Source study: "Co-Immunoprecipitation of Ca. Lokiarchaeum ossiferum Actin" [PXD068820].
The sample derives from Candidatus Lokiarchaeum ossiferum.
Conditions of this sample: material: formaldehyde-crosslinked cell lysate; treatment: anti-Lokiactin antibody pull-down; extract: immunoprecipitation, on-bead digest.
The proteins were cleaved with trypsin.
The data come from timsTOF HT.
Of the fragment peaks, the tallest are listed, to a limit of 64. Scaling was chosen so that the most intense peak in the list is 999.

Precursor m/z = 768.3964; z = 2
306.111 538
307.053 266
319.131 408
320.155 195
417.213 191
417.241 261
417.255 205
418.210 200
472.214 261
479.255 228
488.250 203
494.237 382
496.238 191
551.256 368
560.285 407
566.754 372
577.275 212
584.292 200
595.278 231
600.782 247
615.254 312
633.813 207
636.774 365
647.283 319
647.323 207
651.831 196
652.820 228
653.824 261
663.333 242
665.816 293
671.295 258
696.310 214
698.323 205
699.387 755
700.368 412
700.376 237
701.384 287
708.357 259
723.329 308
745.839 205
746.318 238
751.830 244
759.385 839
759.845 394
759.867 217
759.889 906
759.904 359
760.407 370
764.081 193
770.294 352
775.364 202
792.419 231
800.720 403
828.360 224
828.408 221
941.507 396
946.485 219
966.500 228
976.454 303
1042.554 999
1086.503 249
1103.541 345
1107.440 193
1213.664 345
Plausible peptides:
1. HGEGITIEPANLER (prob. 90%)
Chemical formula: C65H106N20O23
Calculated monoisotopic mass: 1534.7740 Da
Precursor mass error: +2.8 ppm
Matched intensity: 29%
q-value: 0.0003
Source protein: L-lysine 2,3-aminomutase (NEF87_002590, A0ABY6HS13)
Taxon: Candidatus Lokiarchaeum
Precursor neutral mass: 1534.778 Da
Matched peaks:
1042.55  y9
759.89  parent-NH3^2
759.39  parent-H2O^2
699.39  y6
560.29  b11^2
941.51  y8
494.24  b5
417.24  y3
708.36  b7
595.28  b6
828.41  y7
577.28  b6-H2O